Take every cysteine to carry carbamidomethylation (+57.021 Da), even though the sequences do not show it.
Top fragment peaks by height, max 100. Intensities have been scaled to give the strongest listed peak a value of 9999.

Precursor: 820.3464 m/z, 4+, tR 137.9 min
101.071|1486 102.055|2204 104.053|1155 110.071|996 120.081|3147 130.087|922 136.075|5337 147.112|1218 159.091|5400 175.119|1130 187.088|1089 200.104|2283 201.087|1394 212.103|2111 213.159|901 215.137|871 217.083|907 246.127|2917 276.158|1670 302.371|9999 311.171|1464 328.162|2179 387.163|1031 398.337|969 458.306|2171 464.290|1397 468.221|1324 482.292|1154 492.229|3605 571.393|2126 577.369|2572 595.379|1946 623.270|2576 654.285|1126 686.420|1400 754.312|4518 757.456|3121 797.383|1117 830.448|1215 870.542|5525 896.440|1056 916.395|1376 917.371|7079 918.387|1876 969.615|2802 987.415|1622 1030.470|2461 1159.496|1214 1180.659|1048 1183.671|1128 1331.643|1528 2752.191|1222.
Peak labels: 147.112 -> y1 +K; 276.158 -> y2 +E; 492.229 -> y4 +SE; 623.270 -> y5 +M; 754.312 -> y6 +M; 917.371 -> y7 +Y; 1030.470 -> y8 +L; 1159.496 -> y9 +E; 200.104 -> b2 +AQ; 328.162 -> b3 +Q; 654.285 -> b5 +YY; 916.395 -> b7 +FD; 987.415 -> b8 +A; 130.087 -> y1-NH3; 201.087 -> internal AE; 217.083 -> internal SE; 387.163 -> internal EAW; 101.071 -> Q immonium; 102.055 -> E immonium; 104.053 -> M immonium; 120.081 -> F immonium; 136.075 -> Y immonium; 159.091 -> W immonium; 918.387 -> y7 M+1
Ranking:
* AQQYYFDAAEAEAWMSEQELYMMSEEK 99%
Modifications: none | Molecular formula: C144H204N32O50S3 | Precursor error: -0.0 ppm | Matched intensity: 51% | Backbone bonds with an ion: 13 of 26
Another precursor seems to contribute: APVITIPQSSVSPNVVIADLGLIR (3+, m/z 820.48): 175.119 -> y1; 458.306 -> y4; 482.292 -> b5; 571.393 -> y5; 595.379 -> b6; 686.420 -> y6; 757.456 -> y7; 870.542 -> y8; 969.615 -> y9; 1180.659 -> b12

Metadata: Species listed for the study: Mus musculus and Rattus norvegicus. Sample details: material: brain membrane fraction; treatment: none (input membranes); method: Q Exactive HF-X, HCD top25. Digestion enzyme: trypsin. Acquired with HCD fragmentation.